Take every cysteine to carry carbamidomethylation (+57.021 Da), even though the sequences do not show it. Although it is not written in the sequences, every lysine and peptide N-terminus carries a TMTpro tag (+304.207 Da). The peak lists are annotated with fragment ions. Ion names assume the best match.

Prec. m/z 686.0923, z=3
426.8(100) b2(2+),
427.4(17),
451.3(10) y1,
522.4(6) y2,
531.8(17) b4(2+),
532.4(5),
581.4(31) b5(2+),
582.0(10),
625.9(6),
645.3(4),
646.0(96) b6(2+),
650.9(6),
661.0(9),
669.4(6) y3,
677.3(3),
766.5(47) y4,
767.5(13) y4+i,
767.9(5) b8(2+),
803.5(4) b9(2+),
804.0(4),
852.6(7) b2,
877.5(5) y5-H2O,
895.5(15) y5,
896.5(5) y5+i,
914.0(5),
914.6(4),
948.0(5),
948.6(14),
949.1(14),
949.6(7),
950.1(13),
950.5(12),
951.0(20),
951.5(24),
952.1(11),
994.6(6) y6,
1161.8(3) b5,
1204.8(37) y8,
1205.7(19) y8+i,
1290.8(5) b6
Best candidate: KDPLVEPFAK
P(correct): 99%
PTMs: only the fixed ones
Formula: C78[13C]21H161N15[15N]6O24
Mass error: +0.0 ppm
Intensity explained: 69%
Cleavages seen: 7 of 9
Source protein: Sugar ABC transporter, sugar-binding protein (KY5_1999c, A0A291Q6B2)
Residues whose order the peaks leave open: K1-D2, P3-L4

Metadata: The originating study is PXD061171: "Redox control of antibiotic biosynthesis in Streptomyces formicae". Sampled organism(s): Streptomyces formicae. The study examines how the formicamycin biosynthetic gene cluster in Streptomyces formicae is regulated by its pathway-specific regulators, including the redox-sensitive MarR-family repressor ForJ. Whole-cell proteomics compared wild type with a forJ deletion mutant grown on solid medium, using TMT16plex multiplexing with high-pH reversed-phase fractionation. Conditions of this sample: material: whole-cell biomass; medium: SFM agar; time: 5 days growth. The digestion used trypsin. How were the spectra acquired? On Orbitrap Eclipse, using CID. Fragment masses are of low resolution, good to about 0.5 m/z.